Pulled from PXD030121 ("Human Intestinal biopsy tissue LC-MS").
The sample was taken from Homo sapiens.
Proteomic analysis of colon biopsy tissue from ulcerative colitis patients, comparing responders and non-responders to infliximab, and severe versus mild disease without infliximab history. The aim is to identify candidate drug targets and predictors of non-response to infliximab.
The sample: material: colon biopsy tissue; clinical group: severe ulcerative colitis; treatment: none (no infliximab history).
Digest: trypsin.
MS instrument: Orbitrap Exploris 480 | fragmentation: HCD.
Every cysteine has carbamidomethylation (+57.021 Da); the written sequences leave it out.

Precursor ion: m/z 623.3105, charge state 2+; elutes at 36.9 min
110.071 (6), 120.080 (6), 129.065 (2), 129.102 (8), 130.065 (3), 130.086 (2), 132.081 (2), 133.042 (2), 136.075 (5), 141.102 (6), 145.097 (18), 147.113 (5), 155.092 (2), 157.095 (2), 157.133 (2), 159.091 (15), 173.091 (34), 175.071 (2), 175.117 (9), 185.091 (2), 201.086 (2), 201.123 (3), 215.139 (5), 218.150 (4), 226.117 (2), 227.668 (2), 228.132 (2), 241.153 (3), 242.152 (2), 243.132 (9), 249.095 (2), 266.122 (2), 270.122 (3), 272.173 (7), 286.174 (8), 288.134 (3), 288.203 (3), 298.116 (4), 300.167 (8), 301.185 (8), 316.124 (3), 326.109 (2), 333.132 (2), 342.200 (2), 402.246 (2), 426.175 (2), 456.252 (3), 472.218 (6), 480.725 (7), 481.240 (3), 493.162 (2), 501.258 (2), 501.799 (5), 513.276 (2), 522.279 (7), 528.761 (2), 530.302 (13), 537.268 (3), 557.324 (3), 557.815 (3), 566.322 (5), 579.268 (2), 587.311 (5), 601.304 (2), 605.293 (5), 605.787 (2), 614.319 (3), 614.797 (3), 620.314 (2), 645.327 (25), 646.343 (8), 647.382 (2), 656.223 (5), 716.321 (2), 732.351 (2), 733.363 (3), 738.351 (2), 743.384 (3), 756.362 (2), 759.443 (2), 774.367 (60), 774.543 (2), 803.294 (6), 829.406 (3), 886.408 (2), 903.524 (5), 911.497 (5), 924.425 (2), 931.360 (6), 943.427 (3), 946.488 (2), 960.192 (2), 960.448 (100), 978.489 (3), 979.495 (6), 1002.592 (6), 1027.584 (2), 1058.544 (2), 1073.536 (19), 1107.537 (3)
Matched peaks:
a2	145.10
imm. W	159.09
b2	173.09
y1	175.12
internal NL	228.13
internal IW-CO	272.17
b3	286.17
y2	288.20
internal IW	300.17
y3	402.25
y7-NH3^2+	472.22
y7^2+	480.73
y4-NH3	513.28
y8-NH3^2+	528.76
y4	530.30
y8^2+	537.27
b5	601.30
parent-H2O^2+	614.32
parent-NH3^2+	614.80
y5	645.33
b6	716.32
y6-H2O	756.36
y6	774.37
y7-NH3	943.43
y7	960.45
y8	1073.54
Shortlist:
- TAIWEDQNLR	0.99
Mods: none | Formula: C54H84N16O18 | Monoisotopic mass: 1244.6149 Da | Intensity explained: 59% | Backbone bonds with an ion: 8 of 9 | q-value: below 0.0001 | Protein match: Mucin-12 (MUC12, Q9UKN1) | Position in protein: 5431-5440 | Measured neutral mass: 1244.606 Da